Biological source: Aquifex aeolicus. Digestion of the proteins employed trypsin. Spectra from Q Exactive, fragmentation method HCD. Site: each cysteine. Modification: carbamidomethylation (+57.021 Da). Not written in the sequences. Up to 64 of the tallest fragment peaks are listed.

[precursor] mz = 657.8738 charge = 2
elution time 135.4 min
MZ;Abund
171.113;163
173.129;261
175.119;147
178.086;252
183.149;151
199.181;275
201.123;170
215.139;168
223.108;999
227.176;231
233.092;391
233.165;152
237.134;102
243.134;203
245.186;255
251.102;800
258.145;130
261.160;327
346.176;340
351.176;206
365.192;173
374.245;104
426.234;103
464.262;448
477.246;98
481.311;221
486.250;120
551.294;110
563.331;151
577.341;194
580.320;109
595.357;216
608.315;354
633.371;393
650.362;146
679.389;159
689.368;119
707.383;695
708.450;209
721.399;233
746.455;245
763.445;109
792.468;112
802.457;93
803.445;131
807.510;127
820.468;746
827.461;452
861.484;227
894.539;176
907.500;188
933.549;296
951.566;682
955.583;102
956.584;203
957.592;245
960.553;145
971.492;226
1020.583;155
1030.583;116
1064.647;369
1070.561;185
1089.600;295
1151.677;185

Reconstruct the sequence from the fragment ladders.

Precursor m/z 657.8738, charge 2+, neutral mass 1313.733 Da.

y series from the C-terminal end, starting value H2O + H+ (19.018):
y2 245.186: +226.168 = tentatively L/I + L/I
y4 481.311: +236.125 = a gap consistent with H + V
y5 595.357: +114.046 = N
y7 807.510: +212.153 = a gap consistent with L/I + V
y8 894.539: +87.029 = S
y9 951.566: +57.027 = G
y10 1064.647: +113.081 = L/I
y11 1151.677: +87.030 = S
Beyond the last y ion, up to the whole peptide (MH+): 163.06 = Y

b series (read from the N-terminus; start 1.007, a proton):
b2 251.102: +250.095 = a gap consistent with S + Y
b(n) 971.492: +720.390 = an unassigned stretch
b(n) 1070.561: +99.069 = V
Last b ion to whole peptide (MH+, less water): 226.17 = tentatively L/I + L/I

Across the two ladders, b 971.492 to the complement of y 481.311: 137.06 = H

So far the sequence reads YSLGS[212.153 Da]NHV[226.168 Da], with masses in place of the unread parts. L is written for L/I.

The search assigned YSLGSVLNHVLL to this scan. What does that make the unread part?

Gap 212.153 -> VL (212.152)
Gap 226.168 -> LL (226.168)
The peptide's calculated mass is 1313.734 Da.

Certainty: 99%
Labelled peaks:
| m/z | ion |
|---|---|
| 245.186 | y2 |
| 481.311 | y4 |
| 595.357 | y5 |
| 807.510 | y7 |
| 894.539 | y8 |
| 951.566 | y9 |
| 1064.647 | y10 |
| 1151.677 | y11 |
| 251.102 | b2 |
| 971.492 | b9 |
| 486.250 | b9++ |
| 1070.561 | b10 |
| 227.176 | y2-H2O |
| 933.549 | y9-H2O |
| 233.092 | b2-H2O |
| 346.176 | b3-H2O |
| 477.246 | b9-H2O++ |
| 223.108 | a2 |
| 258.145 | internal SLG |
| 351.176 | internal NHV |
| 365.192 | internal LNH |
| 464.262 | internal VLNH |